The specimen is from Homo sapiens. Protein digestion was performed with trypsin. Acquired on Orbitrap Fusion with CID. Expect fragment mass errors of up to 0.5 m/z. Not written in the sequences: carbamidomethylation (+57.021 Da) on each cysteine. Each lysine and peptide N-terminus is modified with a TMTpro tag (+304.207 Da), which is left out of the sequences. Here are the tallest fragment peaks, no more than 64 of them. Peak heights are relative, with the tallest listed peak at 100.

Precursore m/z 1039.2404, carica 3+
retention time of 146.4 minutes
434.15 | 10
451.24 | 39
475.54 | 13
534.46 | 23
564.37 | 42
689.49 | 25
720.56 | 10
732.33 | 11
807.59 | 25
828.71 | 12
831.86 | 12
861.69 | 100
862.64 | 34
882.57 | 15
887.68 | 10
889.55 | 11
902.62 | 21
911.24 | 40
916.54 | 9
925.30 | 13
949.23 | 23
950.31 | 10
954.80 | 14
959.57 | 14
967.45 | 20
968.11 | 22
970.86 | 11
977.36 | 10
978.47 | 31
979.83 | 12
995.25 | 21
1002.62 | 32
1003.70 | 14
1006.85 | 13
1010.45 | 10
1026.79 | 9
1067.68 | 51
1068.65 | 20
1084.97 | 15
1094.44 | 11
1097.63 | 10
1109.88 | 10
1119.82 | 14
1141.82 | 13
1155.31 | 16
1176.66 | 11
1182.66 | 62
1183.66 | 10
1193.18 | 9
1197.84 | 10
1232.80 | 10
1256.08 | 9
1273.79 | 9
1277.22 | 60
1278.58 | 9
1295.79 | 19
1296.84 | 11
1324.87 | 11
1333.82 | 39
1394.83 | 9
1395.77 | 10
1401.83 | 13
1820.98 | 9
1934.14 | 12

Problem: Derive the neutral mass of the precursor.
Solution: (m/z − 1.00728) × 3 = 3114.699 Da.

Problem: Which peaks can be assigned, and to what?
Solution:
451.24,y1
564.37,y2
720.56,y4
807.59,y5
1067.68,y7
534.46,y7(2+)
1182.66,y8
1295.79,y9
1394.83,y10
828.71,y12(2+)
689.49,b4
889.55,b6
1002.62,b7
861.69,b13(2+)
1820.98,b14
911.24,b14(2+)
1934.14,b15
967.45,b15(2+)
1155.31,b18(2+)
1003.70,b7 iso1
1068.65,y7 iso1
1183.66,y8 iso1
1296.84,y9 iso1

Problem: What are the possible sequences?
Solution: AVTLSILNDNDNFVLDPYSGVIK, 99%

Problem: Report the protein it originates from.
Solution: Protocadherin-9 (PCDH9, Q9HC56), residues 606 to 628.

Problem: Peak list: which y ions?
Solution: y1, y2, y4, y5, y7, y8, y9, y10 and y12.

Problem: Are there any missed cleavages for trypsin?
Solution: Count: 0.